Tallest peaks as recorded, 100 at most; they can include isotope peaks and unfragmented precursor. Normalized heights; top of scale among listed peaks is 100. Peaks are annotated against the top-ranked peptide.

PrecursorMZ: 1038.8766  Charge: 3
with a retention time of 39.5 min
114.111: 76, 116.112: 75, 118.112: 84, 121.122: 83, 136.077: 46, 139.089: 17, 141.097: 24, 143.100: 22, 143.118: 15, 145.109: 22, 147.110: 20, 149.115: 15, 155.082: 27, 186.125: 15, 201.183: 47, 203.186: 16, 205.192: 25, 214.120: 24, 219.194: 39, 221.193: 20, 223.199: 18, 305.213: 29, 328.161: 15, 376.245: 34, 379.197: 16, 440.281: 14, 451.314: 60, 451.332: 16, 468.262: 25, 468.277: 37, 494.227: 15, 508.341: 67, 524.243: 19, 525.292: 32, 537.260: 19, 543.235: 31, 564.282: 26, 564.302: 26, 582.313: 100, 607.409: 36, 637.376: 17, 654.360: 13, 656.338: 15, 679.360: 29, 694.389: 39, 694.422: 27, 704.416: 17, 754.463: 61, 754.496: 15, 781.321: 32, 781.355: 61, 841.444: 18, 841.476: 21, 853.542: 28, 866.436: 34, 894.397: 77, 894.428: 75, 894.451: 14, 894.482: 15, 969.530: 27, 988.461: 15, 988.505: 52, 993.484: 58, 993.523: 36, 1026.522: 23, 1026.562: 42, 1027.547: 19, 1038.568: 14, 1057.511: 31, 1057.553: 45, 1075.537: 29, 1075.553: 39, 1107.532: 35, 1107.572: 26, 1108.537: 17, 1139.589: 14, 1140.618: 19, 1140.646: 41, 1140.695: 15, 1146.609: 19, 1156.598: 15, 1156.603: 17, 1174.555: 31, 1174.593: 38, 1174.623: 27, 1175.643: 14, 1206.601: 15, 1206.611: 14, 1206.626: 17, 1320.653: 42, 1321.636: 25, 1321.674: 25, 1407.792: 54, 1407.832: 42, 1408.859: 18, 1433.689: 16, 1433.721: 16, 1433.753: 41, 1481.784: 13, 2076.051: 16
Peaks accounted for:
451.314,y1
637.376,y3
841.476,y5
969.530,y7
1026.562,y8
841.444,y15²⁺
564.302,b3
781.355,b5
894.428,b6
993.484,b7
1107.532,b8
1206.611,b9
1320.653,b10
1433.721,b11
894.482,y6-H2O
866.436,a6
305.213,tag ion
114.111,reporter
116.112,reporter
118.112,reporter
121.122,reporter
1108.537,b8+i
Putative IDs: {"[+304.2054]-GSDC[+57.0215]GIVNVNIPTSGAEIGGAFGGEK[+304.2054]": "strong"}
Modifications: an iTRAQ 8-plex tag on the N-terminus, carbamidomethylation on C4 and an iTRAQ 8-plex tag on K26
Molecular formula: C119[13C]14H216N36[15N]2O45S
Calculated monoisotopic mass: 3113.5913 Da
Explained intensity: 30%
Observed mass: 3113.608 Da

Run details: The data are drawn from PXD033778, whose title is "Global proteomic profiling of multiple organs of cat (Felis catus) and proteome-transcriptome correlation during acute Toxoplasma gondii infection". Taxonomy: Felis catus. Sample conditions: time: 7 days post-infection. The digest was prepared with trypsin. The data come from TripleTOF 5600.